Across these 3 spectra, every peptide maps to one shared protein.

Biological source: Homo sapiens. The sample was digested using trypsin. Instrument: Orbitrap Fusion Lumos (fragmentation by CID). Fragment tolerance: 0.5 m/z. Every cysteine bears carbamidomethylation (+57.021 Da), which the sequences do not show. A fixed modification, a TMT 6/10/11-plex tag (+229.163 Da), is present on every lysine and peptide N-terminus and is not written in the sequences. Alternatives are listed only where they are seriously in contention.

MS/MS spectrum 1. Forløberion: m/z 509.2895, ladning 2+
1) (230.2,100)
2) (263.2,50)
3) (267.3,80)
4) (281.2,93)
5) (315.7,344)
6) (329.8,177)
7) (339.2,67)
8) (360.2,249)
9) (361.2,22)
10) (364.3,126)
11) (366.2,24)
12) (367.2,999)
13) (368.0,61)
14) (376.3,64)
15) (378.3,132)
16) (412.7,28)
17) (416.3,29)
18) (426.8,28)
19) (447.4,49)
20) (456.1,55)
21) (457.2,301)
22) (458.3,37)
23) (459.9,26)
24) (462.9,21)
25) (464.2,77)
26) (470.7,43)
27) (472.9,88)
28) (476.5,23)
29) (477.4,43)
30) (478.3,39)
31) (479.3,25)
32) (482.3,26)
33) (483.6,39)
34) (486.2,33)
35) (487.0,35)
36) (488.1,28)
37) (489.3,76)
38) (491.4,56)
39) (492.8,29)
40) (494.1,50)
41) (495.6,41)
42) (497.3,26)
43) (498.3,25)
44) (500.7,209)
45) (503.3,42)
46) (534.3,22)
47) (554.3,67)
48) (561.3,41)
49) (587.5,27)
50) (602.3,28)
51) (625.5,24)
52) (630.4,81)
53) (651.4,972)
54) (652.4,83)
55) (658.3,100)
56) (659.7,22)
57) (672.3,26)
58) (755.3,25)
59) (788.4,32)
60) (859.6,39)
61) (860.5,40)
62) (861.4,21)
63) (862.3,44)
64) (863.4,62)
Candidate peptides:
- HPPPPPF | 99%
Assigned peaks: 263.2 y2+, 360.2 y3+, 457.2 y4+, 554.3 y5+, 651.4 y6+, 367.2 b1+, 464.2 b2+, 561.3 b3+, 658.3 b4+, 329.8 b4++, 378.3 b5++, 339.2 a1+, 630.4 a4+, 361.2 y3+ isotope, 458.3 y4+ isotope, 652.4 y6+ isotope

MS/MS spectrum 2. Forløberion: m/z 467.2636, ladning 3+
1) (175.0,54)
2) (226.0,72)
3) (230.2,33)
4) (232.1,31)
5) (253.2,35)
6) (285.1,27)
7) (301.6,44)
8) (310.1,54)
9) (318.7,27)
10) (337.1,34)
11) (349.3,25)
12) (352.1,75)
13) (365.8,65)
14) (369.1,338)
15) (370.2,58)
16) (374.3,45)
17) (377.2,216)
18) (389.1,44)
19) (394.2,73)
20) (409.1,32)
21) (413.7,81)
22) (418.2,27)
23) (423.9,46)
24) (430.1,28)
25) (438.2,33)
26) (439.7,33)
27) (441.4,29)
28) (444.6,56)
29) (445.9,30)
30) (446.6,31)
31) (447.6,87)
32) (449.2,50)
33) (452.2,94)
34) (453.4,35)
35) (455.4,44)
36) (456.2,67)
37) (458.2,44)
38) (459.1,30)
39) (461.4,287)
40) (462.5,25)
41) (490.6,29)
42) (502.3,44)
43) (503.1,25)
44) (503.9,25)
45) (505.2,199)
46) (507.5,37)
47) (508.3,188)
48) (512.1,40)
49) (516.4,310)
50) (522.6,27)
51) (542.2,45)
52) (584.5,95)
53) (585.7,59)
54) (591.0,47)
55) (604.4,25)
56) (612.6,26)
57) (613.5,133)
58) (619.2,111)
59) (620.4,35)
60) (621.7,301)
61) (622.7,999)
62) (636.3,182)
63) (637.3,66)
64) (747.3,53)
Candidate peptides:
- FQNQQRPPR | 98%
Assigned peaks: 175.0 y1+, 369.1 y3+, 512.1 y8++, 377.2 b1+, 505.2 b2+, 619.2 b3+, 747.3 b4+, 516.4 b6++, 613.5 b8++, 636.3 y5-NH3+, 461.4 parent-H2O+++, 370.2 y3+ isotope, 620.4 b3+ isotope, 637.3 y5-NH3+ isotope

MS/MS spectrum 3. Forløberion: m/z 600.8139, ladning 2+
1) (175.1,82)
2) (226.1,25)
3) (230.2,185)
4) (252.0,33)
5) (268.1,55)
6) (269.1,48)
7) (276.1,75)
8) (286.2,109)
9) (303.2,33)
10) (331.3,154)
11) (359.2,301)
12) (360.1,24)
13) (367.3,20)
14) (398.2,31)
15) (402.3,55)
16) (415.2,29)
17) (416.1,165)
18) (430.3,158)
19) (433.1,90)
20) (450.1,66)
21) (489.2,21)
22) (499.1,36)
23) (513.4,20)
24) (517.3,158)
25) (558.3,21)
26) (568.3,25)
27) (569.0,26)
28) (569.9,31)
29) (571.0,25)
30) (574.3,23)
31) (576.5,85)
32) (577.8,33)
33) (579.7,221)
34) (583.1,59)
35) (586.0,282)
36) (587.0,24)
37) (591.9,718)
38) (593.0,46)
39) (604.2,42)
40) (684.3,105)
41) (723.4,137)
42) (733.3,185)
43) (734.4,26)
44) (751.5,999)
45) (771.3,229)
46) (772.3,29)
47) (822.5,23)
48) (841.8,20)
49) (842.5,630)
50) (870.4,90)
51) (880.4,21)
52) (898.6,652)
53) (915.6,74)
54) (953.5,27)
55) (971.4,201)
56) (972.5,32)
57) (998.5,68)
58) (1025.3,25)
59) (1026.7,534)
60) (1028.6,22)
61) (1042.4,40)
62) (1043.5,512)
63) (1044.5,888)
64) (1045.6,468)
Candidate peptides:
- EASSFFQR | 99%
Assigned peaks: 175.1 y1+, 303.2 y2+, 450.1 y3+, 684.3 y5+, 771.3 y6+, 842.5 y7+, 359.2 b1+, 430.3 b2+, 517.3 b3+, 604.2 b4+, 751.5 b5+, 898.6 b6+, 1026.7 b7+, 286.2 y2-NH3+, 433.1 y3-NH3+, 733.3 b5-H2O+, 880.4 b6-H2O+, 331.3 a1+, 402.3 a2+, 489.2 a3+, 723.4 a5+, 870.4 a6+, 998.5 a7+, 591.9 parent-H2O++, 360.1 b1+ isotope, 734.4 b5-H2O+ isotope, 772.3 y6+ isotope

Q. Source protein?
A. Proline-rich protein 4 (PRR4, Q16378).

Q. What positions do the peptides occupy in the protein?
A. HPPPPPF (82-88), FQNQQRPPR (88-96), EASSFFQR (114-121).

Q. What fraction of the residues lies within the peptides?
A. Of 134 residues, they cover 23 (17%).